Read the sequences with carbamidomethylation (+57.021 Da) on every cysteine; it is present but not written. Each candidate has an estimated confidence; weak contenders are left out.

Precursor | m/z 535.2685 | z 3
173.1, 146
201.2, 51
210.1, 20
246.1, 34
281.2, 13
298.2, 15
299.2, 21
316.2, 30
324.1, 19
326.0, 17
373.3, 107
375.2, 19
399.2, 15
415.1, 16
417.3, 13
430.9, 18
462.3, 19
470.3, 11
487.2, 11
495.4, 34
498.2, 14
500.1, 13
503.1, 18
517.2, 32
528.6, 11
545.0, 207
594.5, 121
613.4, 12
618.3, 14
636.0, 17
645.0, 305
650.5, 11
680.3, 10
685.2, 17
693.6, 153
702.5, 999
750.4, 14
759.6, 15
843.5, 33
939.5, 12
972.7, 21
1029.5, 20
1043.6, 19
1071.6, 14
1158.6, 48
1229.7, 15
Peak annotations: 173.1 = a2 | 201.2 = b2 | 246.1 = y2 | 316.2 = b3 | 495.4 = y8^2+ | 545.0 = y9^2+ | 594.5 = y10^2+ | 645.0 = y11^2+ | 693.6 = y12-H2O^2+ | 702.5 = y12^2+ | 843.5 = y7-NH3
Assignment: SLDTVVEDVRDEAR
ID confidence: very high, 99%
Formula: C65H110N20O27; Calculated monoisotopic mass: 1602.7849 Da; Backbone bonds with an ion: 6 of 13; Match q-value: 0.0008; Order taken from the database: S1-L2, E7-E12, A13-R14

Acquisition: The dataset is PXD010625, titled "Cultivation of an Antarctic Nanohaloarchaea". Digestion was done with trypsin. The mass spectrometer used for acquisition was Orbitrap Fusion Lumos. Expect fragment mass errors of up to 0.5 m/z.